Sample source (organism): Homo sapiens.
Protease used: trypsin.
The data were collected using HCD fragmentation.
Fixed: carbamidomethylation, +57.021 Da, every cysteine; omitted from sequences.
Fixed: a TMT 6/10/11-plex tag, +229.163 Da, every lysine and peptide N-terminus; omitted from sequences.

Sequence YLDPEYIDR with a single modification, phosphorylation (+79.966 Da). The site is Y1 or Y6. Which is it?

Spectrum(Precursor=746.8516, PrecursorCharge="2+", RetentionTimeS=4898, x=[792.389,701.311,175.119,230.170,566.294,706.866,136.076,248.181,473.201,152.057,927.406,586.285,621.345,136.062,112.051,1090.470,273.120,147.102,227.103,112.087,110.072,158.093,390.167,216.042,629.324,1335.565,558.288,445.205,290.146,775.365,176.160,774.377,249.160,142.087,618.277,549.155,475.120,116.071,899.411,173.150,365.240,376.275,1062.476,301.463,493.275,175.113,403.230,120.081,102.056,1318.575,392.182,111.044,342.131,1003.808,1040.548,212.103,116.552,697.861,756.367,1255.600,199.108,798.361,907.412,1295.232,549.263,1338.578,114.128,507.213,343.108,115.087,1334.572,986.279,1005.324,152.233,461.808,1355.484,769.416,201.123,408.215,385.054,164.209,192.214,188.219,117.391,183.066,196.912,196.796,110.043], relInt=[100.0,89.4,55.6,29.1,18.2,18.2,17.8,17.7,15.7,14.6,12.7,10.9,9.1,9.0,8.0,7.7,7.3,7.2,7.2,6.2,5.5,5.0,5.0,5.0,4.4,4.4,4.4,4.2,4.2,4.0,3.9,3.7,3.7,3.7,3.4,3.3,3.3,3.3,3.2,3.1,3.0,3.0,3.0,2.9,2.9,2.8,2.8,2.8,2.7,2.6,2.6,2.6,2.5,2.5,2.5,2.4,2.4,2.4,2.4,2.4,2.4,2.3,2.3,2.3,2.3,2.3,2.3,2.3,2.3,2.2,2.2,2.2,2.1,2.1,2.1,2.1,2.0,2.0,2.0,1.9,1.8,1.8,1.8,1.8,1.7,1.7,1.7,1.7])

Position of the modification: Y1. Written out: Y[Phospho]LDPEYIDR. The observation of y4 at 566.294, b3 at 701.311 and y6 at 792.389 is consistent with Y1 and inconsistent with Y6.

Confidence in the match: almost certain, 99%
Peak annotations:
ion	m/z
y1	175.119
y2	290.146
y3	403.230
y4	566.294
y6	792.389
y7	907.412
b1	473.201
b2	586.285
b3	701.311
b4	798.361
b5	927.406
b6	1090.470
b8	1318.575
y1-NH3	158.093
y2-NH3	273.120
y4-NH3	549.263
y6-H2O	774.377
y6-NH3	775.365
a1	445.205
a2	558.288
a5	899.411
a6	1062.476
precursor-H3PO4^2	697.861
int(PE-CO)	199.108
int(PE)	227.103
int(DPE)	342.131
int(PEY)	390.167
int(YID)	392.182
int(PEYID)	618.277
immonium E	102.056
immonium R-NH3	112.087
immonium Y	136.076
immonium Y(ph)	216.042
cleaved tag	230.170